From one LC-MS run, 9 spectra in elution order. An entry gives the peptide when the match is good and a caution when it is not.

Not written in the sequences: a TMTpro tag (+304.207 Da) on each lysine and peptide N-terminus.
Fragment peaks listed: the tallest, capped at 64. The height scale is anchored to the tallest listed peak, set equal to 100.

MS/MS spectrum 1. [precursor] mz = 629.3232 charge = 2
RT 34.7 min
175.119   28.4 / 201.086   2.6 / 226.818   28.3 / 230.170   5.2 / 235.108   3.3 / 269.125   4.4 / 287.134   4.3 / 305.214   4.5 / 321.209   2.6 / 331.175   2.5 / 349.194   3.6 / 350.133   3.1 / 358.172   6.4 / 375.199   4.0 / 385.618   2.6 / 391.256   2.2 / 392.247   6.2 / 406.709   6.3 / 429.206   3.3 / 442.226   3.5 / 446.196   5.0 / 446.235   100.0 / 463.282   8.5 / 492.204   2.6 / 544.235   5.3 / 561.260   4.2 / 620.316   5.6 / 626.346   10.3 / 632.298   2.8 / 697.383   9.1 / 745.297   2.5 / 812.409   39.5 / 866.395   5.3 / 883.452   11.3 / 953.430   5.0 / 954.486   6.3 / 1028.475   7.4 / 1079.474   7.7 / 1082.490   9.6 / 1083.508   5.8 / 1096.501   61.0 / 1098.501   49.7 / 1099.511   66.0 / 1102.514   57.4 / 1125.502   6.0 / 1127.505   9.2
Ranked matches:
1) SAYAN(deam)AAER (confidence 99%)
What each peak is: [(175.119, "y1"), (201.086, "internal AE"), (235.108, "internal AY"), (287.134, "y2-NH3"), (305.214, "tag ion"), (350.133, "internal YAN(deam)"), (358.172, "y3-NH3"), (375.199, "y3"), (392.247, "b1"), (429.206, "y4-NH3"), (446.235, "y4"), (463.282, "b2"), (544.235, "y5-NH3"), (561.260, "y5"), (620.316, "prec-H2O 2+"), (626.346, "b3"), (632.298, "y6"), (697.383, "b4"), (812.409, "b5"), (866.395, "y8"), (883.452, "b6"), (954.486, "b7")]

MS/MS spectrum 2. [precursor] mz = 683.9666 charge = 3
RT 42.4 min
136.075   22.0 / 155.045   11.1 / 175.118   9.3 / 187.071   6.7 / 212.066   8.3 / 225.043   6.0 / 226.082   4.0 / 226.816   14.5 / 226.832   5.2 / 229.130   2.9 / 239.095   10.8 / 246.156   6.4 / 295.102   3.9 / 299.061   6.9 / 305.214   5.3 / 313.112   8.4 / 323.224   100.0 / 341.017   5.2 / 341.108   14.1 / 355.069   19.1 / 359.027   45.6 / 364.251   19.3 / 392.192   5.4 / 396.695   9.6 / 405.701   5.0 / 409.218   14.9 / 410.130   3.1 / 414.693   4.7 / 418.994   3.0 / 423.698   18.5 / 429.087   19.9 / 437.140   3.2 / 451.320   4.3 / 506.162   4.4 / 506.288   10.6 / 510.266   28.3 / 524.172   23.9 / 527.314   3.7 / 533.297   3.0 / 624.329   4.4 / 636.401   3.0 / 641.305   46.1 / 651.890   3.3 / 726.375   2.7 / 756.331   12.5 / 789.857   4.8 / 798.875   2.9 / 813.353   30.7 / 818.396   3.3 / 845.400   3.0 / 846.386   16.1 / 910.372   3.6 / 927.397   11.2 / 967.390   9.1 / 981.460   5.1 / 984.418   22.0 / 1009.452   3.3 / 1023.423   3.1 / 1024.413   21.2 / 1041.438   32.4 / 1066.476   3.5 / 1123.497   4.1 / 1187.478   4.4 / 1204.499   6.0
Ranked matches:
1) GNGEN(-nh3)SYGGNGDMTYAR (confidence 65%)
2) GN(-nh3)GENSYGGNGDMTYAR (confidence 5%)
What each peak is under the best match: [(136.075, "Imm-Y"), (175.118, "y1"), (187.071, "internal GE"), (229.130, "y2-NH3"), (246.156, "y2"), (305.214, "tag ion"), (392.192, "y3-NH3"), (409.218, "y3"), (510.266, "y4"), (533.297, "b3"), (641.305, "y5"), (756.331, "y6"), (813.353, "y7"), (818.396, "a6"), (846.386, "b6"), (910.372, "y8-NH3"), (927.397, "y8"), (967.390, "y9-NH3"), (981.460, "a7"), (984.418, "y9"), (1009.452, "b7"), (1023.423, "y10-H2O"), (1024.413, "y10-NH3"), (1041.438, "y10"), (1066.476, "b8"), (1123.497, "b9"), (1187.478, "y11-NH3"), (1204.499, "y11")]

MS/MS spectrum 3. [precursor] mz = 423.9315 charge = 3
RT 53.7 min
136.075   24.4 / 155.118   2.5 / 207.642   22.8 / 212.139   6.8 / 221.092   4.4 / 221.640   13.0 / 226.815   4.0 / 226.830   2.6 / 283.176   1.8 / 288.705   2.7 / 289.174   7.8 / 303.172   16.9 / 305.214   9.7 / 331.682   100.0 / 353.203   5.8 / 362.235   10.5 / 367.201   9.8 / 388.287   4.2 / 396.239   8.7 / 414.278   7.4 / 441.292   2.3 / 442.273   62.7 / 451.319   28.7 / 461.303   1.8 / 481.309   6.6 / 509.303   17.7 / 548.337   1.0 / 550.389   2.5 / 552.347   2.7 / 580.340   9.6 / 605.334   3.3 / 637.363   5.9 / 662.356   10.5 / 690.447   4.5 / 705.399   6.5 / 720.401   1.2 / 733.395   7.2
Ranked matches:
1) GFAGT(-h2o)VK (confidence 90%)
What each peak is: [(305.214, "tag ion"), (362.235, "b1"), (451.319, "y1"), (481.309, "a2"), (509.303, "b2"), (550.389, "y2"), (552.347, "a3"), (580.340, "b3"), (637.363, "b4"), (690.447, "y4"), (720.401, "b5")]

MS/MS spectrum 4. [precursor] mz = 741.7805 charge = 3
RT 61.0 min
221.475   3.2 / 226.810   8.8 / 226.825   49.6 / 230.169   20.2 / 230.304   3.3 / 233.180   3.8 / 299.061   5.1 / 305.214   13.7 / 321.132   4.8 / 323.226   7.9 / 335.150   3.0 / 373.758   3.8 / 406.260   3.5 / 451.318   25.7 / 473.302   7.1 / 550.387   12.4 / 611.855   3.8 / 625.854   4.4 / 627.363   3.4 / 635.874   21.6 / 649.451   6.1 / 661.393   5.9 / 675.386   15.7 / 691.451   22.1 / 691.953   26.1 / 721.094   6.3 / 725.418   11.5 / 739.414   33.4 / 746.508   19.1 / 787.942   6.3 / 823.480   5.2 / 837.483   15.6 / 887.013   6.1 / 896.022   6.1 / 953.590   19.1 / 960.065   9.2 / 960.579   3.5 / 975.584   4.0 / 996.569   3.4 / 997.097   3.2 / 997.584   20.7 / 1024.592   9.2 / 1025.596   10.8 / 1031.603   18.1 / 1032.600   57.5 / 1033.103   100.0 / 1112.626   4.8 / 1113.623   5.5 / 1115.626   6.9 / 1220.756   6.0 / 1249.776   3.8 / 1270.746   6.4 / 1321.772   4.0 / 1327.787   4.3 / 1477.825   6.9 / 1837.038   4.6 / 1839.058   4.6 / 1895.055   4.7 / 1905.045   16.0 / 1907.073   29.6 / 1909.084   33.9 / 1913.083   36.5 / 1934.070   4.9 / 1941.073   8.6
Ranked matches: not identified

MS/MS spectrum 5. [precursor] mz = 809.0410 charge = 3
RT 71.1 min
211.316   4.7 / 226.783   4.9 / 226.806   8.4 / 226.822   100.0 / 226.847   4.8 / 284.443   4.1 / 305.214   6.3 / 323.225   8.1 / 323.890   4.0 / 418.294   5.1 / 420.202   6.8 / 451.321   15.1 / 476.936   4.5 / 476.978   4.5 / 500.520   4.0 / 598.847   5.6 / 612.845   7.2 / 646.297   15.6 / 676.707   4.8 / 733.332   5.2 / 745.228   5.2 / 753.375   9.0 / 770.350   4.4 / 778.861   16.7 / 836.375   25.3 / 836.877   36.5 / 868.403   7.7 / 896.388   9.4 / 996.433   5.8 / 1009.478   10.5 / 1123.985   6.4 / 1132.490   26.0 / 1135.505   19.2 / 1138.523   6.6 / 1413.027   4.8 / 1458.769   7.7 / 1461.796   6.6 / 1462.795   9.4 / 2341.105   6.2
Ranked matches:
1) EGFDDRDFEIYSPEMGGR isolated at M+1 (confidence 90%)
What each peak is: [(305.214, "tag ion"), (420.202, "y4"), (646.297, "y6"), (733.332, "y7"), (753.375, "b4"), (770.350, "y13-NH3 2+"), (778.861, "y13 2+"), (836.375, "y14 2+"), (836.877, "y14 2+ 13C"), (868.403, "b5"), (896.388, "y8"), (1009.478, "y9"), (1138.523, "y10")]

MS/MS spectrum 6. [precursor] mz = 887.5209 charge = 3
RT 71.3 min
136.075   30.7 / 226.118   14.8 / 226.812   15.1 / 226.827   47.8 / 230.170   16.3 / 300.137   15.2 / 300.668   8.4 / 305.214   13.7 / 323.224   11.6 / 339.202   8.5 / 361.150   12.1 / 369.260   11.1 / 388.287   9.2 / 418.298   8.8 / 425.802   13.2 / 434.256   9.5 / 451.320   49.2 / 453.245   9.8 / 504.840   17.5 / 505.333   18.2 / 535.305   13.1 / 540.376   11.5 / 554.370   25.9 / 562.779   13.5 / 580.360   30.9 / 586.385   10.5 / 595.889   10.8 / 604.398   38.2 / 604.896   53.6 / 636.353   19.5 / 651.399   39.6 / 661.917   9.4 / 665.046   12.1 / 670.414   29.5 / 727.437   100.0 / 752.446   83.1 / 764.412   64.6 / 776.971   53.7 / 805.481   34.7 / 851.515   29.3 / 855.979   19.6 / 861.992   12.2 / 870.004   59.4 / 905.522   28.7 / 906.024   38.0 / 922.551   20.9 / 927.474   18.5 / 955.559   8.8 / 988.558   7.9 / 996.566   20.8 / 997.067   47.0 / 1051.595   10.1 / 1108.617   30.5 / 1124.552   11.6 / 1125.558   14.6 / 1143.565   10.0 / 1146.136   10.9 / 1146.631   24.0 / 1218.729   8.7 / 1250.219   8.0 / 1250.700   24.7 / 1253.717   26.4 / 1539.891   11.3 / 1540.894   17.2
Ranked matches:
1) KIGTVTMNVGEAVTAEK (confidence 99%)
What each peak is: [(305.214, "tag ion"), (369.260, "b1 2+"), (425.802, "b2 2+"), (451.320, "y1"), (504.840, "b4 2+"), (554.370, "b5 2+"), (580.360, "y2"), (595.889, "b6-H2O 2+"), (604.896, "b6 2+"), (651.399, "y3"), (670.414, "b7 2+"), (727.437, "b8 2+"), (752.446, "y4"), (776.971, "b9 2+"), (805.481, "b10 2+"), (851.515, "y5"), (870.004, "b11 2+"), (905.522, "b12 2+"), (906.024, "b12 2+ 13C"), (922.551, "y6"), (996.566, "b14-H2O 2+"), (997.067, "b14-NH3 2+"), (1051.595, "y7"), (1108.617, "y8")]

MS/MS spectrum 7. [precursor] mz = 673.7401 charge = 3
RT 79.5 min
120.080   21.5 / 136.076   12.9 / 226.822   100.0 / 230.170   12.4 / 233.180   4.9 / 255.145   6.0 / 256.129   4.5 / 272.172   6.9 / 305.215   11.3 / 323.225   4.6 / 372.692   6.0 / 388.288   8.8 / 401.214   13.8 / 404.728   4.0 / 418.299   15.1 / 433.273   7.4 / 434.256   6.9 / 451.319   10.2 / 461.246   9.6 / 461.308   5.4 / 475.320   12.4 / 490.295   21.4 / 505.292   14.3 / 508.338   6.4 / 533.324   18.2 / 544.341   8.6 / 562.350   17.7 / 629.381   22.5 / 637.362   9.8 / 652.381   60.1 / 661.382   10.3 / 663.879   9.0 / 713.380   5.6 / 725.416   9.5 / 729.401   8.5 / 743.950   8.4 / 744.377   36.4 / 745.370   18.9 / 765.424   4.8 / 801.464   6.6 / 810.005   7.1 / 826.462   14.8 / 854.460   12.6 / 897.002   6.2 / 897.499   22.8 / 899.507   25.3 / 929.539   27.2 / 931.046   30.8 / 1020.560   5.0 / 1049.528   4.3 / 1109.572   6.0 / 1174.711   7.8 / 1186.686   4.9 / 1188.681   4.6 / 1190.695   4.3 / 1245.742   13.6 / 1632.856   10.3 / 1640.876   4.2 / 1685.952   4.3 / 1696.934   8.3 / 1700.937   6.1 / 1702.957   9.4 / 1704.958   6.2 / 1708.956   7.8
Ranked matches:
1) LDQLAEIVKPQ(deam)R (confidence 70%)
What each peak is: [(305.215, "tag ion"), (401.214, "y3"), (418.299, "b1"), (533.324, "b2"), (661.382, "b3"), (743.950, "y10 2+"), (801.464, "y11 2+"), (810.005, "b9 2+"), (1174.711, "y7"), (1245.742, "y8")]

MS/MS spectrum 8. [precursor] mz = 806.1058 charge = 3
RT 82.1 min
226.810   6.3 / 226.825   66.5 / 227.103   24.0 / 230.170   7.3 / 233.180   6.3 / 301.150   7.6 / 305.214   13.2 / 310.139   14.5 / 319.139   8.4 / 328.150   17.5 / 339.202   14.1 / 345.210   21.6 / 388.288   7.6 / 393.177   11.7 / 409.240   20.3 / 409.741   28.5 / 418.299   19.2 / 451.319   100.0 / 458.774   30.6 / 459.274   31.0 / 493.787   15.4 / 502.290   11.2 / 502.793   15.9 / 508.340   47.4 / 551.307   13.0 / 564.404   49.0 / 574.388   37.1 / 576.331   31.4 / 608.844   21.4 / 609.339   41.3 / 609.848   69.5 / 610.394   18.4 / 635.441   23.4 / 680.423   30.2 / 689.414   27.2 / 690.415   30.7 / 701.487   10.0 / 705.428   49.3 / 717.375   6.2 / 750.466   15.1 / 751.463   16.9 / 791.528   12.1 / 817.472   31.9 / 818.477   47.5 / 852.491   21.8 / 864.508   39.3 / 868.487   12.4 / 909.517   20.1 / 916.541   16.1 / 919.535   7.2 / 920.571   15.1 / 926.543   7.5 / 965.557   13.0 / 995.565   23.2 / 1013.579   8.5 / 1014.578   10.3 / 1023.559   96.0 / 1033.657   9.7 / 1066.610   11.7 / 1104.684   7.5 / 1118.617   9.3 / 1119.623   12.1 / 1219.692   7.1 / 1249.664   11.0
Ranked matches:
1) IGVMFGNPETTTGGN(deam)ALK (confidence 99%)
What each peak is: [(305.214, "tag ion"), (310.139, "internal PET-H2O"), (319.139, "internal FGN"), (328.150, "internal PET"), (418.299, "b1"), (451.319, "y1"), (564.404, "y2"), (574.388, "b3"), (635.441, "y3"), (705.428, "b4"), (750.466, "y4"), (852.491, "b5"), (864.508, "y6"), (909.517, "b6"), (965.557, "y7"), (995.565, "a7"), (1023.559, "b7"), (1066.610, "y8"), (1249.664, "b9")]

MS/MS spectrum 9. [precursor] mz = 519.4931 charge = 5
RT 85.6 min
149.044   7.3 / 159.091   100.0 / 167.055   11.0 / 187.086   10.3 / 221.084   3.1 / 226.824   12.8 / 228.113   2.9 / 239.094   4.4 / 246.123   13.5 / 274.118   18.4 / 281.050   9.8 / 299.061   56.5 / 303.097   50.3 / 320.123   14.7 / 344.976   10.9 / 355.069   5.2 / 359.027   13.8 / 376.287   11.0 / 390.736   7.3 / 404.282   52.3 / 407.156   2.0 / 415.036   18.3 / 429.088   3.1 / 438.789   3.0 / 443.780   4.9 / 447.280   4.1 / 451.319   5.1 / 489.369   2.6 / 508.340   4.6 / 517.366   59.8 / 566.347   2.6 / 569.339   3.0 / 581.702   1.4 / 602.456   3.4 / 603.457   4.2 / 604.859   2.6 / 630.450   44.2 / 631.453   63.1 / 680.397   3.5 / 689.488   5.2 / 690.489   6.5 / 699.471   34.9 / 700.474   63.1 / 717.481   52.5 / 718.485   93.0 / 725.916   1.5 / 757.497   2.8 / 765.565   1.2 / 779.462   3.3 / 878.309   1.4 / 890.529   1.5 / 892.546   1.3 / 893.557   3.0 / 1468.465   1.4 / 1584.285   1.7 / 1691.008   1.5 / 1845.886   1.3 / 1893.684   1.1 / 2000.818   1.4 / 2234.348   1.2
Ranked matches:
1) QPLHIPFAIELYDNEGK isolated at M+1 (confidence 75%)
What each peak is: [(390.736, "b4 2+"), (447.280, "b5 2+"), (451.319, "y1"), (508.340, "y2"), (569.339, "b7 2+"), (604.859, "b8 2+"), (725.916, "b10 2+"), (893.557, "b5")]

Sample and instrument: Protease used: trypsin. Which instrument? Orbitrap Fusion Lumos.